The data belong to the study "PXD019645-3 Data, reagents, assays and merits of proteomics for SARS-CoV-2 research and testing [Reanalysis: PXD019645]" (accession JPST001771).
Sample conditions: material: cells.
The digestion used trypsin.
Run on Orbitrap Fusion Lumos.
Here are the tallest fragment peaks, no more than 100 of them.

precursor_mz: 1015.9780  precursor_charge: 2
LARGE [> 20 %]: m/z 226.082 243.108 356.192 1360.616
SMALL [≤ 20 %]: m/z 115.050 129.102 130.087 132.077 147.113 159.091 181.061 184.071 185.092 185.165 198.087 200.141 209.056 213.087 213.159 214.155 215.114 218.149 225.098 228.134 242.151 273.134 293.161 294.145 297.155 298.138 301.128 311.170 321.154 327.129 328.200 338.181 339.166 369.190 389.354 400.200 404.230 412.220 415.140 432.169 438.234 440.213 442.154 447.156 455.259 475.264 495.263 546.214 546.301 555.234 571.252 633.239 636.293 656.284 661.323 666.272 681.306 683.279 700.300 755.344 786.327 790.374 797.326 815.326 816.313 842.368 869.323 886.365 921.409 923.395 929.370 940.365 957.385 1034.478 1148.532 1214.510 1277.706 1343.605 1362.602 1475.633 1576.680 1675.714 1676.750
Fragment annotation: 147.113 y1 +K; 218.149 y2 +A; 404.230 y3 +W; 475.264 y4 +A; 546.301 y5 +A; 661.323 y6 +D; 790.374 y7 +E; 921.409 y8 +M; 1034.478 y9 +L; 1148.532 y10 +N; 1360.616 y12 +PD; 1475.633 y13 +D; 1576.680 y14 +T; 243.108 b2 +NQ; 356.192 b3 +I; 455.259 b4 +V; 129.102 y1-H2O; 130.087 y1-NH3; 1343.605 y12-NH3; 225.098 b2-H2O; 226.082 b2-NH3; 338.181 b3-H2O; 339.166 b3-NH3; 438.234 b4-NH3; 215.114 a2; 328.200 a3; 185.092 int(DP-CO); 185.165 int(IV-CO); 213.087 int(DP); 213.159 int(IV); 214.155 int(QI-CO); 228.134 int(NL); 242.151 int(QI); 327.129 int(PDN); 440.213 int(PDNL); 442.154 int(DPDN); 571.252 int(PDNLM); 159.091 immonium W
Interpretation: NQIVTDPDNLMEDAAWAK
How sure: 99%
Lower-ranked matches: none close
Precursor error: -0.0 ppm | Measured neutral mass: 2029.941 Da | Order not fixed by the main ion series: N1-Q2, P7-D8